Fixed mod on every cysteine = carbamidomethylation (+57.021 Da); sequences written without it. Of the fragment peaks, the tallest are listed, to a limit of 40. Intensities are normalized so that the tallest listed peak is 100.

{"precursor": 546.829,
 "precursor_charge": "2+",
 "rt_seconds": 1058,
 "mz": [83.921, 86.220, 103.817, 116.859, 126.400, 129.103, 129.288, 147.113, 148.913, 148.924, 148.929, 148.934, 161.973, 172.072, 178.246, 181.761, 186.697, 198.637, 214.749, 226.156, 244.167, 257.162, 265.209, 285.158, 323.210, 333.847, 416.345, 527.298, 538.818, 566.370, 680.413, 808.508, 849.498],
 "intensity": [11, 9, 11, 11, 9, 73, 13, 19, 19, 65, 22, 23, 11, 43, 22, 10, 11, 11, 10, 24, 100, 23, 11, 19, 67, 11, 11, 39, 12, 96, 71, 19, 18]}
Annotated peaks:
129.103  y1-H2O
147.113  y1
172.072  b2
226.156  y2-H2O
244.167  y2
257.162  a3
285.158  b3
323.210  int. PPK
527.298  b5
566.370  y5
680.413  y6
808.508  y7
849.498  b8
First choice: GNLKNPPKPK, probability 0.99
Formula: C49H85N15O13
Matched intensity: 66%
Cleavages seen: 6 of 9
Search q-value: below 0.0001
Observed mass: 1091.643 Da
Stretches of unproven order: G1-N2, P6-K8

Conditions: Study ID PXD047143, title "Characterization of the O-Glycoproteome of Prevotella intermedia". The sample material stems from Prevotella intermedia ATCC 25611 = DSM 20706. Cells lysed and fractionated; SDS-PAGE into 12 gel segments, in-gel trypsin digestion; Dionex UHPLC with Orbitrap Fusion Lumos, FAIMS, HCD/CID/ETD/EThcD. Experimental condition: strain: ATCC 25611. Digest: trypsin. MS used: Orbitrap Fusion Lumos.